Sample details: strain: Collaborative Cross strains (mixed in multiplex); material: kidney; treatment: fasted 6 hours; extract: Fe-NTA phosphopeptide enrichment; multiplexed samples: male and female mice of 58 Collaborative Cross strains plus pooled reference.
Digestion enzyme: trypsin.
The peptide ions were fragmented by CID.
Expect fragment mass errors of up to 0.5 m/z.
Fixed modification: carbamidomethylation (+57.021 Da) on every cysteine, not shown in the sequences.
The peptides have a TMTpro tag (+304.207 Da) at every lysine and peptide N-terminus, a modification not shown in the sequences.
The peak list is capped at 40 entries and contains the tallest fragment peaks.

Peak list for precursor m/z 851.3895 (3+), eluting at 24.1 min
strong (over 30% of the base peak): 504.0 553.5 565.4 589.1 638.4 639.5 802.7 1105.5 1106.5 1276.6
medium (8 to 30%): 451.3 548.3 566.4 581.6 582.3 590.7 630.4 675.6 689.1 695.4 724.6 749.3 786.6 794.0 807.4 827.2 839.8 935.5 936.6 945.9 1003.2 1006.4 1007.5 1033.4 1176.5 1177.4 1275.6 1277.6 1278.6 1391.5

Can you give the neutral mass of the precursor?
2551.147 Da = 3 × (m/z − 1.00728).

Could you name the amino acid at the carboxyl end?
Lysine, K.

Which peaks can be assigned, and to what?
451.3 [y1] | 565.4 [y2] | 1033.4 [y6] | 689.1 [y9^2] | 724.6 [y10^2] | 749.3 [b4] | 1006.4 [b6] | 1105.5 [b7] | 553.5 [b7^2] | 1176.5 [b8] | 589.1 [b8^2] | 1275.6 [b9] | 638.4 [b9^2] | 548.3 [y2-17] | 935.5 [y6-98] | 630.4 [y8-18^2] | 675.6 [y10-98^2] | 566.4 [y2 M+1]

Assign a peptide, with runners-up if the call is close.
1) EEGEQEVAVDEGS(+79.97)DENK (almost certain, 99%)

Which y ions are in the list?
y1, y2, y6, y9 and y10.

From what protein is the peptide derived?
High mobility group nucleosome-binding domain-containing protein 5 (Hmgn5, Q9JL35), residues 364 to 380.

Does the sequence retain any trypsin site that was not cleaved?
It has none.